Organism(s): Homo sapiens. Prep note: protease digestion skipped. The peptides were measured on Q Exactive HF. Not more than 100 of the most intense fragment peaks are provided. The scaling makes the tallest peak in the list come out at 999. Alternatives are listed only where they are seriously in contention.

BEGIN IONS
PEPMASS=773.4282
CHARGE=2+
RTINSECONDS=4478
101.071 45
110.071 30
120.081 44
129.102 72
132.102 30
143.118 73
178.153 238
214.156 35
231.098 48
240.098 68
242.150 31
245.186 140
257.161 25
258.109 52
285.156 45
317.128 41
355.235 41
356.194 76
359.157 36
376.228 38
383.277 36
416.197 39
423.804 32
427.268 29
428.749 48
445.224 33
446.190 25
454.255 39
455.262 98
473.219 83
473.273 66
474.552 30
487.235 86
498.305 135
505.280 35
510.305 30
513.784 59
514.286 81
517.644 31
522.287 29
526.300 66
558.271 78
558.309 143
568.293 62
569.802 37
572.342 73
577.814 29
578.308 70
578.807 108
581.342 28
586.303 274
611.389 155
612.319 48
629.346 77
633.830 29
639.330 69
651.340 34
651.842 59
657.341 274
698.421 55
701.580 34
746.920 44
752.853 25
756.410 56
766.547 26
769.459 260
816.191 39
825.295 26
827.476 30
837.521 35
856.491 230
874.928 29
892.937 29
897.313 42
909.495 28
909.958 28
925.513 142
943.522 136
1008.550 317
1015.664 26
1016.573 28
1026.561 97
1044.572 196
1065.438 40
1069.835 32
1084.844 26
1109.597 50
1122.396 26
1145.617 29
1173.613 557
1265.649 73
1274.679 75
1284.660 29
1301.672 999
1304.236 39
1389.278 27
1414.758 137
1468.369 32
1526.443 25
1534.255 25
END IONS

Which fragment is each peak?
132.10: y1 +L | 245.19: y2 +I | 383.28: b3 +RLL | 498.31: b4 +D | 611.39: b5 +I | 698.42: b6 +S | 769.46: b7 +A | 856.49: b8 +S | 428.75: b8^2 | 943.52: b9 +S | 1044.57: b10 +T | 1173.61: b11 +E | 1301.67: b12 +Q | 651.34: b12^2 | 1414.76: b13 +I | 355.24: y3-18 | 376.23: b7-18^2 | 925.51: b9-18 | 1026.56: b10-18 | 513.78: b10-18^2 | 578.31: b11-18^2 | 1016.57: a10 | 1145.62: a11 | 214.16: internal QI-28 | 231.10: internal TE | 240.10: internal EQ-18 | 242.15: internal QI | 258.11: internal EQ | 359.16: internal TEQ | 446.19: internal STEQ | 101.07: imm. Q

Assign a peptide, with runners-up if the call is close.
RLLDISASSTEQIL
Match confidence: 99%